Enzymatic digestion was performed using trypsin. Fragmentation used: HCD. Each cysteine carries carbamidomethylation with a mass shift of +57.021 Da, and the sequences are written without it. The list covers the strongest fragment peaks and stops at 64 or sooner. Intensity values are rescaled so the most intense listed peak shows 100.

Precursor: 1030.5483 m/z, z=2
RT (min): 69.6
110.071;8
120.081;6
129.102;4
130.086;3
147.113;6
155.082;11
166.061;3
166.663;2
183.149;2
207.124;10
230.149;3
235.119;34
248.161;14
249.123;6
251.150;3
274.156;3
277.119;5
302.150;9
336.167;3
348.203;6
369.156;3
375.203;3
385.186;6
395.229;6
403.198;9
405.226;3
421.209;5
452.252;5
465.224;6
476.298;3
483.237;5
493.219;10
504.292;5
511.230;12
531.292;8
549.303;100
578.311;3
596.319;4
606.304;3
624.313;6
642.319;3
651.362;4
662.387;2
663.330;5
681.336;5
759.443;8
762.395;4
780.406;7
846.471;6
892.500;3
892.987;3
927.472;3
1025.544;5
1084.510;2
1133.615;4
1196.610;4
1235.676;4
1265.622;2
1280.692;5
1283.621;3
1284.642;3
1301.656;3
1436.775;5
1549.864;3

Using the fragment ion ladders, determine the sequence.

Since the precursor at m/z 1030.5483 has charge 2+, its neutral mass is 2059.082 Da.

In the y series, reading runs from the C-terminus and begins at water plus a proton (19.018):
y1 147.113: +128.095 = K
y2 248.161: +101.048 = T
y3 395.229: +147.068 = F
y4 452.252: +57.023 = G
y5 549.303: +97.051 = P
y6 662.387: +113.084 = L/I
y7 759.443: +97.056 = P
y8 846.471: +87.028 = S
y ion 1133.615: +287.144 = a gap, perhaps M + R, or T + W
y ion 1280.692: +147.077 = F
y ion 1436.775: +156.083 = a gap, perhaps R, or G + V
y ion 1549.864: +113.089 = L/I
Subtracting the last y ion from MH+: 510.23 = a gap of unknown composition

b series, N-terminal residue first, counted from a proton (1.007):
b2 277.119: +276.112 = a gap, perhaps E + F
b4 511.230: +234.111 = a gap, perhaps A + Y, or F + S, or H + P
b5 624.313: +113.083 = L/I
b6 681.336: +57.023 = G
b7 780.406: +99.070 = V
b8 927.472: +147.066 = F
b ion 1301.656: +374.184 = a gap of unknown composition

Putting the steps together: [276.112 Da][234.111 Da]LGVF[287.144 Da]SPLPGFTK. This is not a full sequence. L = Leu or Ile.

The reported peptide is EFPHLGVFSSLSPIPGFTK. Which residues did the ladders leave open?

276.112 Da is EF, whose residues add up to 276.111.
234.111 Da is PH, whose residues add up to 234.112.
287.144 Da is SSL, whose residues add up to 287.148.
Total: 2059.078 Da calculated, 2059.082 Da from the precursor.

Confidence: 0.99
Labelled peaks:
* 147.113 = y1+
* 248.161 = y2+
* 395.229 = y3+
* 452.252 = y4+
* 549.303 = y5+
* 662.387 = y6+
* 759.443 = y7+
* 846.471 = y8+
* 1133.615 = y11+
* 1280.692 = y12+
* 1436.775 = y14+
* 1549.864 = y15+
* 892.500 = y17++
* 277.119 = b2+
* 511.230 = b4+
* 624.313 = b5+
* 681.336 = b6+
* 780.406 = b7+
* 927.472 = b8+
* 1301.656 = b12+
* 129.102 = y1-H2O+
* 130.086 = y1-NH3+
* 230.149 = y2-H2O+
* 531.292 = y5-H2O+
* 493.219 = b4-H2O+
* 606.304 = b5-H2O+
* 663.330 = b6-H2O+
* 762.395 = b7-H2O+
* 1196.610 = b11-H2O+
* 642.319 = b12-H2O++
* 249.123 = a2+
* 483.237 = a4+
* 596.319 = a5+
* 155.082 = internal PG
* 207.124 = internal PH-CO
* 235.119 = internal PH
* 251.150 = internal HL
* 302.150 = internal PGF
* 348.203 = internal PHL
* 403.198 = internal PGFT
* 405.226 = internal PHLG
* 421.209 = internal VFSS
* 504.292 = internal PHLGV
* 651.362 = internal PHLGVF
* 110.071 = Imm-H
* 120.081 = Imm-F